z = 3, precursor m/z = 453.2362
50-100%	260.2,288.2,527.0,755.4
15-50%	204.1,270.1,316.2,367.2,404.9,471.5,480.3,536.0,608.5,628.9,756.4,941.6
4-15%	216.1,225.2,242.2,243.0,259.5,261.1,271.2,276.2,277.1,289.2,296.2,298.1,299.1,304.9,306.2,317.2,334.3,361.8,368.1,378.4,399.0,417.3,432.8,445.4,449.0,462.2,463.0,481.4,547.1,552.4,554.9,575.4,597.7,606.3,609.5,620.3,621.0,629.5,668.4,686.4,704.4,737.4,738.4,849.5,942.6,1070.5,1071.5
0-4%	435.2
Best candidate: TWEWFKLYGK, probability 99%
Molecular formula: C69H92N14O15
Bonds covered: 9 of 9
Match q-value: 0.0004
Taxon: Caenorhabditis elegans
Precursor neutral mass: 1356.687 Da
Annotated peaks: 527.0 y(8)-H2O++, 260.2 a(2), 288.2 b(2), 755.4 y(6), 367.2 y(3), 480.3 y(4), 536.0 y(8)++, 608.5 y(5), 204.1 y(2), 941.6 y(7), 471.5 y(7)++, 270.1 b(2)-H2O, 628.9 y(9)++, 756.4 y(6) isotope, 1070.5 y(8), 417.3 b(3), 378.4 y(6)++, 481.4 y(4) isotope, 942.6 y(7) isotope, 609.5 y(5) isotope, 368.1 y(3) isotope, 606.3 b(9)++, 304.9 y(5)++, 1071.5 y(8) isotope

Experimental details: Taxonomy: Caenorhabditis elegans. The sample: strain: N2; genotype: wild type; material: whole worms; time: young adult; extract: amyloid enrichment (water-recovered, NaCl-precipitated insoluble fraction). Digestion: trypsin. Tandem mass spectra were obtained on Orbitrap Fusion Lumos by means of HCD fragmentation. Fragment masses are of low resolution, good to about 0.5 m/z.